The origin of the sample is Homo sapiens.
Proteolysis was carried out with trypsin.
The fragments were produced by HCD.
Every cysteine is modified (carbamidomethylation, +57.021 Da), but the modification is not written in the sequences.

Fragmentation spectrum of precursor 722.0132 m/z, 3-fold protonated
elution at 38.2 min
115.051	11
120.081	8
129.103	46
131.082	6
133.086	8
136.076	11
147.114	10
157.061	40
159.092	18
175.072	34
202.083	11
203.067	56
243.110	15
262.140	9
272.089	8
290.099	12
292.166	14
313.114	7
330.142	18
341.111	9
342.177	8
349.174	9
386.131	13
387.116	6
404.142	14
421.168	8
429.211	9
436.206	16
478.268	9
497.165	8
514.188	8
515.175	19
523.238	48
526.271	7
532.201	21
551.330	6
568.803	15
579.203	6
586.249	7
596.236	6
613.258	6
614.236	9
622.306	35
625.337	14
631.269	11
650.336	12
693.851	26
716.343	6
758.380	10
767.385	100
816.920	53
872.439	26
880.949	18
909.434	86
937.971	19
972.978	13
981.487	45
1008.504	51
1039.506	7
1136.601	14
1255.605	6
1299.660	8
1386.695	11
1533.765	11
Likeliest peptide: SDSNQVFSYKVWTVSSSDK
Probability correct: 99%
Other possibilities: none close
Molecular formula: C95H142N24O34 | Theoretical neutral mass: 2163.0120 Da | Precursor mass error: +2.7 ppm | Explained intensity: 87% | Backbone bonds with an ion: 16 of 18 | From protein: Ankyrin repeat domain-containing protein 55 (ANKRD55, Q3KP44) | Position in protein: 496-514 | Protein's organism: Homo sapiens | Observed mass: 2163.018 Da | Order not shown by the fragments: S1-D2, W12-T13
What each peak is:
* 767.385 = y13^2+
* 909.434 = y8
* 203.067 = b2
* 816.920 = y14^2+
* 1008.504 = y9
* 523.238 = y5
* 129.103 = y1-18
* 981.487 = y17^2+
* 622.306 = y6
* 175.072 = a2
* 693.851 = y12^2+
* 872.439 = y15-17^2+
* 532.201 = b5
* 515.175 = b5-17
* 937.971 = y16^2+
* 880.949 = y15^2+
* 330.142 = int(SNQ)
* 159.092 = immonium W
* 436.206 = y4
* 243.110 = int(NQ)
* 568.803 = y10^2+
* 1136.601 = y10
* 404.142 = b4
* 292.166 = int(YK)
* 386.131 = b4-18
* 972.978 = y17-17^2+
* 290.099 = b3
* 650.336 = y11^2+
* 1386.695 = y12
* 136.076 = immonium Y
* 631.269 = b6
* 1533.765 = y13
* 202.083 = int(SN)
* 758.380 = y13-18^2+
* 147.114 = y1
* 262.140 = y2
* 349.174 = y3
* 429.211 = int(SNQV)
* 478.268 = int(SYKV)
* 120.081 = immonium F
* 514.188 = b5-18
* 342.177 = int(NQV)
* 272.089 = b3-18
* 1299.660 = y11
* 526.271 = int(FSYK)
* 387.116 = b4-17
* 716.343 = precursor-17^3+
* 1255.605 = b11
* 613.258 = b6-18